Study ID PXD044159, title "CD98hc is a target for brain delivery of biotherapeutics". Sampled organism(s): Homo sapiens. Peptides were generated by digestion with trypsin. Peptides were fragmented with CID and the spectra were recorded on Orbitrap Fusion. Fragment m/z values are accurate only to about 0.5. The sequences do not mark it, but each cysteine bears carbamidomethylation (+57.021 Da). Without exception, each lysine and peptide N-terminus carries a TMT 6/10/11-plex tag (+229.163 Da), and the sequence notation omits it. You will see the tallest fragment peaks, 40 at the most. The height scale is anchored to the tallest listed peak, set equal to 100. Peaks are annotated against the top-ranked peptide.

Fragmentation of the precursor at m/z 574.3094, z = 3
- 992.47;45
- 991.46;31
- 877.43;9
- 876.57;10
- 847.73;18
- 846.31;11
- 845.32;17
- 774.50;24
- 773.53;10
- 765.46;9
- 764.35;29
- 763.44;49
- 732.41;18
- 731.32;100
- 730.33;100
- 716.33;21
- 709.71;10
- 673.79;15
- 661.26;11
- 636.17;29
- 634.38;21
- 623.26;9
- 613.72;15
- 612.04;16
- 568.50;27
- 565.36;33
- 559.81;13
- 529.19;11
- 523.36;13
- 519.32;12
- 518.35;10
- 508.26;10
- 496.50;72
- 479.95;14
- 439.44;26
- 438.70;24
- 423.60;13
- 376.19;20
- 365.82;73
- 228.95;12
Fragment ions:
ion	m/z
y4	518.35
y6	730.33
y6++	365.82
y7	845.32
y7++	423.60
y8++	479.95
b4	634.38
b5	763.44
b6	876.57
b6++	438.70
b7	991.46
b7++	496.50
p-H2O+++	568.50
b5 isotope	764.35
y7 isotope	846.31
Hits:
  ISGFELDPDPFVR | 90%
Modified residues: only the fixed ones
Calculated monoisotopic mass: 1719.9035 Da
Error: +1.7 ppm
Explained intensity: 50%
Bonds covered: 5 of 12
Protein: Sodium-dependent multivitamin transporter (SLC5A6, Q9Y289)
Location: 241-253
Organism: Homo sapiens
Precursor neutral mass: 1719.906 Da
Order not shown by the fragments: I1-F4, P8-D9, P10-R13